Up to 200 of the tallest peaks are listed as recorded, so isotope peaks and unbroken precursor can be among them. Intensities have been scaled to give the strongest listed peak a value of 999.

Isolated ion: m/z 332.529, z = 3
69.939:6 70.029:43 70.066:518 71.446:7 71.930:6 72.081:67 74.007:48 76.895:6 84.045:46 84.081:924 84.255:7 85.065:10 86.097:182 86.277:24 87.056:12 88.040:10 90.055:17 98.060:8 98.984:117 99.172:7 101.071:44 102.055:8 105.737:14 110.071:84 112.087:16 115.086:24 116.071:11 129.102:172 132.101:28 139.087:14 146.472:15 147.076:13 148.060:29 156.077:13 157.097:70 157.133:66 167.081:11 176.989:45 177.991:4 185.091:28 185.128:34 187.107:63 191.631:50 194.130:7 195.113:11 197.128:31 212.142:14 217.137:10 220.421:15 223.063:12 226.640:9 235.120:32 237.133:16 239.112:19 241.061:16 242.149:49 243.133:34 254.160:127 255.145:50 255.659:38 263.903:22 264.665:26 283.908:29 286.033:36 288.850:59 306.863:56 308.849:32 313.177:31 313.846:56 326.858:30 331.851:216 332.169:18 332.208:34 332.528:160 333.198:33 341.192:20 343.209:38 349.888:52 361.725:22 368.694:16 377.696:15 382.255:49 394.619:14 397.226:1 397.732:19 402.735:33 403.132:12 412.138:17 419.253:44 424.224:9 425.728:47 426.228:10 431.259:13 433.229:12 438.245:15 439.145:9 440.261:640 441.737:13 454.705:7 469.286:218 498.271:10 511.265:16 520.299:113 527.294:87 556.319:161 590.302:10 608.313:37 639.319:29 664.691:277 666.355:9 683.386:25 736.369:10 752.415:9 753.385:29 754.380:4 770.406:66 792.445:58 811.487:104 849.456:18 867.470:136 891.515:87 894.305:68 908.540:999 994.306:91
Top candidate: SPRKSPRPA
Conf.: very strong
Modified residues: none
Matched intensity: 56%
Bond coverage: 8 of 8
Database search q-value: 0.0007
Protein match: Protein PAXX (PAXX, Q9BUH6)
Location: 148-156
Protein's organism: Homo sapiens
Observed mass: 994.565 Da
Marked peaks:
P immonium 70.066
K-17 immonium 84.081
y1 90.055
R-17 immonium 112.087
a2 157.097
b2-18 167.081
b2 185.091
y2 187.107
internal PR 254.160
y5-18^2+ 255.145
parent-17^3+ 326.858
parent^3+ 332.528
b3 341.192
y3 343.209
internal PRK 382.255
y7-17^2+ 397.732
internal SPRP 438.245
y4 440.261
b4 469.286
y5 527.294
b5 556.319
b7-17 792.445
y7 811.487
y8-17 891.515
y8 908.540

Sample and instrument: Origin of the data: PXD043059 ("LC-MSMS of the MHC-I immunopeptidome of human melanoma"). Taxon: Homo sapiens. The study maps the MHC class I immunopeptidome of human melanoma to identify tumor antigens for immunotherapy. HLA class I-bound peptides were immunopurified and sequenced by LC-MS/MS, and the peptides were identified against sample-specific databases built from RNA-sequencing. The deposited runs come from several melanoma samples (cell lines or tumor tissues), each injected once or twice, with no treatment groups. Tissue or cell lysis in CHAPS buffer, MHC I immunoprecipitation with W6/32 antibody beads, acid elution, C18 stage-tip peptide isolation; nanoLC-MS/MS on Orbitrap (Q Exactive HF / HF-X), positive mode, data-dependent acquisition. Recorded for this sample: extract: MHC class I immunoprecipitated peptides. The experiment did not involve protease digestion of the sample.